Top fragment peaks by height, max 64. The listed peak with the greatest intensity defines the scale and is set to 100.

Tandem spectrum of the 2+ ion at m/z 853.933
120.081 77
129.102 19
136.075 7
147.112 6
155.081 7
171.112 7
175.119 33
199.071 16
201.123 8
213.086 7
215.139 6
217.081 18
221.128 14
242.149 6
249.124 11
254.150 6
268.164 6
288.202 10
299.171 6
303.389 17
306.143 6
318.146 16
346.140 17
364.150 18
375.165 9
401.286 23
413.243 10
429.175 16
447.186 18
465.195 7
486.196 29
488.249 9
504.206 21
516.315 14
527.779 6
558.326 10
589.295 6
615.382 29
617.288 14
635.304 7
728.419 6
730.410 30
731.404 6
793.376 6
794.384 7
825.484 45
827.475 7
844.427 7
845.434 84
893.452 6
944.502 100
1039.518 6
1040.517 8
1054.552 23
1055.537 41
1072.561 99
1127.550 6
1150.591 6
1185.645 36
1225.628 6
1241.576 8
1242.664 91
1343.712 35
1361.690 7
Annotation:
| m/z | ion |
|---|---|
| 175.12 | y1 +R |
| 288.20 | y2 +I |
| 401.29 | y3 +L |
| 516.32 | y4 +D |
| 615.38 | y5 +V |
| 730.41 | y6 +D |
| 845.43 | y7 +D |
| 944.50 | y8 +V |
| 1072.56 | y9 +Q |
| 1185.65 | y10 +L |
| 1242.66 | y11 +G |
| 1343.71 | y12 +T |
| 217.08 | b2 +ES |
| 364.15 | b3 +F |
| 465.20 | b4 +T |
| 635.30 | b6 +GL |
| 1054.55 | y9-H2O |
| 1055.54 | y9-NH3 |
| 527.78 | y9-H2O++ |
| 199.07 | b2-H2O |
| 346.14 | b3-H2O |
| 447.19 | b4-H2O |
| 504.21 | b5-H2O |
| 617.29 | b6-H2O |
| 171.11 | internal GL |
| 221.13 | internal FT-CO |
| 242.15 | internal LQ |
| 249.12 | internal FT |
| 299.17 | internal GLQ |
| 306.14 | internal FTG |
| 120.08 | immonium F |
What it could be: {"ESFTGLQVDDVDLIR": "99%"}
Formula: C74H119N19O27
Monoisotopic mass: 1705.8523 Da
Share of listed intensity explained: 74%
Backbone bonds with an ion: 13 of 14
Residues the ladder does not order: E1-S2

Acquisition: The peptides result from digestion with trypsin. MS/MS fragmentation: HCD.